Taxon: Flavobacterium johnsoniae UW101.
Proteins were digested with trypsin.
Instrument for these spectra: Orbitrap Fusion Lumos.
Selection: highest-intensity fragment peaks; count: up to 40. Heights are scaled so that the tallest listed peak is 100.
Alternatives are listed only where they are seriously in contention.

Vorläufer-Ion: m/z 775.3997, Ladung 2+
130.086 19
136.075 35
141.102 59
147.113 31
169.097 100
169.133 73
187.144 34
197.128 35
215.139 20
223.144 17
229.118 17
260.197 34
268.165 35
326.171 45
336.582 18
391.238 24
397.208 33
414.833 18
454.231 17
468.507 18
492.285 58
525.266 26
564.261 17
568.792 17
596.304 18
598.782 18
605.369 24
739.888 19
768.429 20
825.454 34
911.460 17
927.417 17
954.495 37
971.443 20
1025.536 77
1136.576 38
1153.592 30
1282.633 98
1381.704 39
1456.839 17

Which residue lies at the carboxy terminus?
The residue is lysine (K).

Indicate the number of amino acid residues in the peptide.
The peptide has 14 residues.

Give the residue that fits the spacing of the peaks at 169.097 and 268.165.
They sit 99.068 apart, and that matches valine (V) (residue mass 99.068).

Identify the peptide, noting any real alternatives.
APVEQAEGYITMLK - 99%

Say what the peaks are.
b2+ 169.097
y11+ 1282.633
y9+ 1025.536
internal PV-CO 169.133
a2+ 141.102
y4+ 492.285
internal PVE 326.171
y12+ 1381.704
y10-NH3+ 1136.576
y8+ 954.495
imm. Y 136.075
internal PV 197.128
b3+ 268.165
y7+ 825.454
y2+ 260.197
internal IT-CO 187.144
b4+ 397.208
y1+ 147.113
y10+ 1153.592
b5+ 525.266
y3+ 391.238
y5+ 605.369
y6+ 768.429
internal IT 215.139
y1-NH3+ 130.086
y13++ 739.888
b6+ 596.304
internal PVEQ 454.231
b9-H2O+ 927.417
internal VE 229.118
y10-NH3++ 568.792